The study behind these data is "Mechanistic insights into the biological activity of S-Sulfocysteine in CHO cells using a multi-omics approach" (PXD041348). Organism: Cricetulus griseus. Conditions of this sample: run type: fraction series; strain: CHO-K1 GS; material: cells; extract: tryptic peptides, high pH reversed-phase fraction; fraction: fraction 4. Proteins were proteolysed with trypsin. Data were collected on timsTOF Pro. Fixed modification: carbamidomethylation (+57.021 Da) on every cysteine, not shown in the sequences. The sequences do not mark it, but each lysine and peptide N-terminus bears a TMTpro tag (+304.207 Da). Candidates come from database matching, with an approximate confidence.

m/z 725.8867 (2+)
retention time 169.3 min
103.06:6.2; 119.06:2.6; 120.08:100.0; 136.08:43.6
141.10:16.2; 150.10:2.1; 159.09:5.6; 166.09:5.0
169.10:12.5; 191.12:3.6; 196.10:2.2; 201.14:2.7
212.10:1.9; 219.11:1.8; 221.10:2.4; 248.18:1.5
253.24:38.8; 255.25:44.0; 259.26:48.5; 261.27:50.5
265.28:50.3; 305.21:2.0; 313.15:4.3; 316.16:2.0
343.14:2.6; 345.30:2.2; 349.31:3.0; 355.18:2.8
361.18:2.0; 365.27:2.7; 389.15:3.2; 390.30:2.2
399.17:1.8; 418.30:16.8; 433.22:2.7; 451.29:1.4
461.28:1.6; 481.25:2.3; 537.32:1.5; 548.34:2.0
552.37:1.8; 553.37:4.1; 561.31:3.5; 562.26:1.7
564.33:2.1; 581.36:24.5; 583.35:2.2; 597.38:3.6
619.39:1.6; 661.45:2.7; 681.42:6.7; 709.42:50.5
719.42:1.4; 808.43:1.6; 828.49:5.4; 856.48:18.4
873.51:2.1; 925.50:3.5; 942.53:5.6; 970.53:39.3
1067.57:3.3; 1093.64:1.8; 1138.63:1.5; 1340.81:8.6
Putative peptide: LYQFNPAFF
Match probability: 99%
Modified residues: only the fixed ones | Molecular formula: C67[13C]7H100N12[15N]2O16 | Matched intensity: 50% | Neutral mass: 1449.759 Da | Termini: one end was not made by the enzyme | Order not shown by the fragments: none
Ions assigned: Imm-F at 120.08, Imm-Y at 136.08, y1 at 166.09, int PA at 169.10, int AF at 219.11, cleaved tag at 305.21, y2 at 313.15, int PAF at 316.16, a1 at 390.30, b1 at 418.30, y4 at 481.25, a2 at 553.37, b2 at 581.36, a3 at 681.42, b3 at 709.42, a4 at 828.49, b4 at 856.48, a5 at 942.53, b5 at 970.53, b6 at 1067.57, b7 at 1138.63